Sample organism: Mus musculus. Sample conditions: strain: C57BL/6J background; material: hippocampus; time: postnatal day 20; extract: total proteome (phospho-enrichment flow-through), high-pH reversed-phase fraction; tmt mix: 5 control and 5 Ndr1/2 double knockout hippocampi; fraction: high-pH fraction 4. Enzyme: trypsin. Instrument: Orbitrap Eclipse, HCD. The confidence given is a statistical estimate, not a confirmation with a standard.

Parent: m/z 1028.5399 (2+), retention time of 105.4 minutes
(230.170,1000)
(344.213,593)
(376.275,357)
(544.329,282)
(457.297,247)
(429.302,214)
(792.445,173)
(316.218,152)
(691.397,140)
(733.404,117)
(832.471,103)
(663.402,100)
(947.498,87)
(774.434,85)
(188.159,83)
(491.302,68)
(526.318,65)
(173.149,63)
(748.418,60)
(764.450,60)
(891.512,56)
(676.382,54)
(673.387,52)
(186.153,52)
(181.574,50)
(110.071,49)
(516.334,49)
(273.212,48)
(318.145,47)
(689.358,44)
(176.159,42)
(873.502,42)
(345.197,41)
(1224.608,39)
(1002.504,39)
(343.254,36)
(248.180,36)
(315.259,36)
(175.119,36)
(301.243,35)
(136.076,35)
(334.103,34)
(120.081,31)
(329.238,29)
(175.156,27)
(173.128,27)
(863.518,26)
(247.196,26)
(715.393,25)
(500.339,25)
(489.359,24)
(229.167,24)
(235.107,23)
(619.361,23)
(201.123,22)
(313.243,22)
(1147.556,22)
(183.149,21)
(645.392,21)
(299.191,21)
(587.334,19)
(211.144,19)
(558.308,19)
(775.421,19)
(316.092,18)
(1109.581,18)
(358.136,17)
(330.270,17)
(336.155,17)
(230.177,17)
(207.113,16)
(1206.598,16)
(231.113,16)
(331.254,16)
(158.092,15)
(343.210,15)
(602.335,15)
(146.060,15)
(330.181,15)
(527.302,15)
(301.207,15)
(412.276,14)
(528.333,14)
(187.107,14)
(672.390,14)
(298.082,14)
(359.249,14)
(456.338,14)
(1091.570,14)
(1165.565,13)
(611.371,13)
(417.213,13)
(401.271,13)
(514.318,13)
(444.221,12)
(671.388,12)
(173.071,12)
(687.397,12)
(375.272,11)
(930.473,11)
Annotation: 120.081 -> immonium F, 173.128 -> internal IS-28, 201.123 -> internal IS, 207.113 -> internal SF-28, 230.170 -> whole tag, 235.107 -> internal SF, 316.218 -> a1, 318.145 -> internal VW(+31.99), 334.103 -> internal W(+31.99)D, 336.155 -> internal SFT, 344.213 -> b1, 358.136 -> internal GGQD, 359.249 -> y1-17, 376.275 -> y1, 429.302 -> a2, 457.297 -> b2, 491.302 -> y2, 516.334 -> a3, 526.318 -> b3-18, 527.302 -> b3-17, 544.329 -> b3, 602.335 -> y3-17, 619.361 -> y3, 663.402 -> a4, 673.387 -> b4-18, 676.382 -> y4, 691.397 -> b4, 715.393 -> y5-18, 733.404 -> y5, 764.450 -> a5, 774.434 -> b5-18, 775.421 -> b5-17, 792.445 -> b5, 832.471 -> y6, 863.518 -> a6, 873.502 -> b6-18, 891.512 -> b6, 930.473 -> y7-17, 947.498 -> y7, 1091.570 -> b7-18, 1109.581 -> b7, 1147.556 -> y8-18, 1165.565 -> y8, 1206.598 -> b8-18, 1224.608 -> b8
Peptide candidates:
- (+229.16)-NISFTVW(+31.99)DVGGQDK(+229.16) (0.90)
Mods: a TMT 6/10/11-plex tag on the N-terminus, dioxidation on W7 and a TMT 6/10/11-plex tag on K14
Formula: C86[13C]8H144N20[15N]2O29
Calculated mass: 2055.0679 Da
Mass error: -1.3 ppm
Explained intensity: 76%
Cleavages seen: 13 of 13
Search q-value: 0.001
Precursor neutral mass: 2055.065 Da